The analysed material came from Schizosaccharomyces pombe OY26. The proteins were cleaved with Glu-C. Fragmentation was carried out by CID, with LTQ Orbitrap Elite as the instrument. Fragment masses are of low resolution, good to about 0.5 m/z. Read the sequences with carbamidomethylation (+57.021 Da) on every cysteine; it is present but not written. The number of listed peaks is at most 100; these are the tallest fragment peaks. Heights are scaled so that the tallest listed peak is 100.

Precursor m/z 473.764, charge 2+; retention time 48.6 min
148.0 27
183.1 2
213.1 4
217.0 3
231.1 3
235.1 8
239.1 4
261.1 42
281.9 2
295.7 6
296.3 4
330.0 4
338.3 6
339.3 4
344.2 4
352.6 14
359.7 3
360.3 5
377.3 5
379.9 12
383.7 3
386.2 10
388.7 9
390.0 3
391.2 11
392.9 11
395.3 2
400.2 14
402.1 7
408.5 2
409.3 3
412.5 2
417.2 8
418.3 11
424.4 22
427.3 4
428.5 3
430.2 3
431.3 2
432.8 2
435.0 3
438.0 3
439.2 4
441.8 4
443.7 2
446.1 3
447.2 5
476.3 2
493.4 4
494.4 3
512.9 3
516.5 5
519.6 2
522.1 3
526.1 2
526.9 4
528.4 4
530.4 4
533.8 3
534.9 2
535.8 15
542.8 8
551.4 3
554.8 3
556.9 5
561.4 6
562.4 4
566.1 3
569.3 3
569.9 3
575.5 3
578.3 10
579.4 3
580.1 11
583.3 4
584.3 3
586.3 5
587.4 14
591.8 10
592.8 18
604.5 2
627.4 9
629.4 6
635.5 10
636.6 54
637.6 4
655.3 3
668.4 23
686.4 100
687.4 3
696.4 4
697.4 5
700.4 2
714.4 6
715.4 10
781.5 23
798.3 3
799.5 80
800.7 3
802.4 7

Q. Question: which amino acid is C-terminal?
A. It is glutamate (E).

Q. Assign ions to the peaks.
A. 148.0 [y1]; 261.1 [y2]; 431.3 [y4]; 530.4 [y5]; 715.4 [y7]; 802.4 [y8]; 417.2 [b5]; 587.4 [b7]; 686.4 [b8]; 799.5 [b9]; 697.4 [y7-H2O]; 392.9 [y8-H2O^2]; 400.2 [b5-NH3]; 668.4 [b8-H2O]; 781.5 [b9-H2O]; 687.4 [b8+i]; 800.7 [b9+i]

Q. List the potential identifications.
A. {"SGSGKVAVIE": 0.99}

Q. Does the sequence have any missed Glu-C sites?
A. No.

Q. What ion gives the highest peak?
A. Peak m/z 686.4 -> b8: the first 8 residues (SGSGKVAV), charge 1+.